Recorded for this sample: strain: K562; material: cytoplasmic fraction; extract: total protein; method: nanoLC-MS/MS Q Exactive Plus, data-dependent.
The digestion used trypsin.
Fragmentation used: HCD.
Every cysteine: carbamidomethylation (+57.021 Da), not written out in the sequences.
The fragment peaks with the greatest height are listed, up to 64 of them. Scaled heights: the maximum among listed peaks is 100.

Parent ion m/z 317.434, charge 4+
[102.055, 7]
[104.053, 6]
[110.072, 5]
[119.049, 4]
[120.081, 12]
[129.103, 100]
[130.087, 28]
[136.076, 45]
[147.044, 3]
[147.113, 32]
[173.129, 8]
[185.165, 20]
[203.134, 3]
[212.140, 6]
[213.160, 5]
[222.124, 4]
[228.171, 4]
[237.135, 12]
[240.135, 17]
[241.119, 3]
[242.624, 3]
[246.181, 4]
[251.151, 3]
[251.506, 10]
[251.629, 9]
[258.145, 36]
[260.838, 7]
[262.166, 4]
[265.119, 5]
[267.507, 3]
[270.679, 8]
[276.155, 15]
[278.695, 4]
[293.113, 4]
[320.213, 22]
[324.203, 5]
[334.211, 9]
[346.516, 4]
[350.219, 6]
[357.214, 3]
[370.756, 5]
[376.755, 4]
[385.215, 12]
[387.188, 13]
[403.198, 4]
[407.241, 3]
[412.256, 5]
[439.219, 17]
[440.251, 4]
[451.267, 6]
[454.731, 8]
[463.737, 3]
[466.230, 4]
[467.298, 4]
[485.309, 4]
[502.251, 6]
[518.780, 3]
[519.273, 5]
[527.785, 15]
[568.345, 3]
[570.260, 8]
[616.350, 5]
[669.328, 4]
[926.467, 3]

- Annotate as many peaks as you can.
  102.055 -> imm. E, 104.053 -> imm. M, 129.103 -> y1-H2O, 130.087 -> y1-NH3, 136.076 -> imm. Y, 147.113 -> y1, 185.165 -> a2, 213.160 -> b2, 228.171 -> internal-VK, 258.145 -> y2-H2O, 265.119 -> internal-YE-CO, 276.155 -> y2, 293.113 -> internal-YE, 357.214 -> internal-VKE, 385.215 -> y9^3, 439.219 -> y3, 454.731 -> y7-H2O^2, 463.737 -> y7^2, 485.309 -> internal-VKEK, 518.780 -> y8-H2O^2, 519.273 -> y8-NH3^2, 527.785 -> y8^2, 570.260 -> y4, 669.328 -> y5, 926.467 -> y7

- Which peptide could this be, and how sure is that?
  LVKEKVMYEK (prob. 99%)

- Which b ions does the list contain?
  b2.

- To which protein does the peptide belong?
  Tubulin-specific chaperone A (TBCA, O75347), residues 19 to 28.